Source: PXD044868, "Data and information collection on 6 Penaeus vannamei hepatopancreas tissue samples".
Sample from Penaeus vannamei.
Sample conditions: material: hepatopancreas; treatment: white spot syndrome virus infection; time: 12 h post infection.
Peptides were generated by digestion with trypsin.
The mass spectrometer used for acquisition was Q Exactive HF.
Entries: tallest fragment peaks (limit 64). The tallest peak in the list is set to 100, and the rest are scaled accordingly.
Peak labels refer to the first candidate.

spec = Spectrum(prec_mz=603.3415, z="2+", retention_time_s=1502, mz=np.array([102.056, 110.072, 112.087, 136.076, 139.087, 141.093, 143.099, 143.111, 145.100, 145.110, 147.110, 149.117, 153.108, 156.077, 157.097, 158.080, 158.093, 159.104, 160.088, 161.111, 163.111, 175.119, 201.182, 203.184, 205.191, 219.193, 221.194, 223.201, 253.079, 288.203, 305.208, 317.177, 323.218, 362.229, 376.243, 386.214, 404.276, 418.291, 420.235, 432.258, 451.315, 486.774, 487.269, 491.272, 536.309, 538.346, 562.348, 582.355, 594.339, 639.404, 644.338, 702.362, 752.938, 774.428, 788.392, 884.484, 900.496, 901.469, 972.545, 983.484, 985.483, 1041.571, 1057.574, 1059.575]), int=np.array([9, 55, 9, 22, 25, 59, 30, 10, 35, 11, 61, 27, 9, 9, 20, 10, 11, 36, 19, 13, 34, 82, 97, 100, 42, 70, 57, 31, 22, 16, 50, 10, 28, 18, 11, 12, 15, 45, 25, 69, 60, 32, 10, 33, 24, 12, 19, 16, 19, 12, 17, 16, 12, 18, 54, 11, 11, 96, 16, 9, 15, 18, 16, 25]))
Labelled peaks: 112.09 (imm(R-NH3)) | 158.09 (y1-NH3) | 175.12 (y1) | 432.26 (y4) | 562.35 (b3) | 594.34 (parent-H2O 2+) | 644.34 (y6) | 774.43 (b5) | 788.39 (y8)
ID: (+304.21)-LGSPDASVR [good]
Molecular formula: C44[13C]7H88N15[15N]O17; Monoisotopic mass: 1204.6719 Da; Mass error: -2.8 ppm; Share of listed intensity explained: 16%; Cleavages seen: 4 of 8; Residues whose order the peaks leave open: G2-S3, P4-D5, A6-V8